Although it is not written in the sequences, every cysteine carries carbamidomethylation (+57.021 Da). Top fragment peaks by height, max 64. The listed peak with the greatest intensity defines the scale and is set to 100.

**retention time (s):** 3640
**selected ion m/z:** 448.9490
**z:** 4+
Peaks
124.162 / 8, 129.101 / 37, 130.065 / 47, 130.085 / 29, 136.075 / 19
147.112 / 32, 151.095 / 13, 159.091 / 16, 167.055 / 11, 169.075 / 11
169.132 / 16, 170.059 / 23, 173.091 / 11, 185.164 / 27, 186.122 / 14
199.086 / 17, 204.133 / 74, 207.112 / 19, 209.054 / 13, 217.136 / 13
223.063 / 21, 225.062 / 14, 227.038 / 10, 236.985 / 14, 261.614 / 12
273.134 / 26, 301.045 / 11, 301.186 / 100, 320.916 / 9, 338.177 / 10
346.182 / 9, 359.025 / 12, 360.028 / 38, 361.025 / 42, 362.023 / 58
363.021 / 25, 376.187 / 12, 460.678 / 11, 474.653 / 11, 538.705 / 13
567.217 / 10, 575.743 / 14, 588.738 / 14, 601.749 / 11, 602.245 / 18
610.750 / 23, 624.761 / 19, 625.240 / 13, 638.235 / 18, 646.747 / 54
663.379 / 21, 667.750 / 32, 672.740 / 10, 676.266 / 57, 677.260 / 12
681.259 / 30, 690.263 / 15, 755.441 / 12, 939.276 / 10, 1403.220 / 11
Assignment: NWLMPMHQTDSLPGK with a calcium ion in place of two protons (+37.947 Da) (unlocalised) (confidence 0.40)
Measured neutral mass: 1791.767 Da
Interpreted peaks: {"y1": 147.11, "y2": 204.13, "y3": 301.19, "y3++": 151.10, "y11++": 624.76, "b10++": 646.75, "b11++": 690.26, "y1-H2O": 129.10, "y1-NH3": 130.09, "y2-H2O": 186.12, "b10-NH3++": 638.24, "b11-H2O++": 681.26, "a2": 273.13, "immonium W": 159.09}

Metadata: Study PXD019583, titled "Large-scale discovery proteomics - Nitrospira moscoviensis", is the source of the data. Species of origin: Nitrospira moscoviensis. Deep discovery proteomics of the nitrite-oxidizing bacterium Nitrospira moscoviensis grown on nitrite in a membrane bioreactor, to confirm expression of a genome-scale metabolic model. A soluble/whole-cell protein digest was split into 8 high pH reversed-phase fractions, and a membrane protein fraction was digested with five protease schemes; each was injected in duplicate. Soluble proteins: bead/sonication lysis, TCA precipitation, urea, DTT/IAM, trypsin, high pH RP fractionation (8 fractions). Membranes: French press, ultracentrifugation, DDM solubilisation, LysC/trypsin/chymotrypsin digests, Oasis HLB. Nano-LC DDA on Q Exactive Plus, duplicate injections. Sample conditions: run type: fraction series; strain: M-1; genome: NZ_CP011801.1; material: cells; medium: NOB mineral salts medium with nitrite; setting: membrane bioreactor, steady state; extract: soluble protein fraction, high pH reversed-phase fractionated; fraction: high pH fraction 7. Proteins were subjected to digestion with trypsin.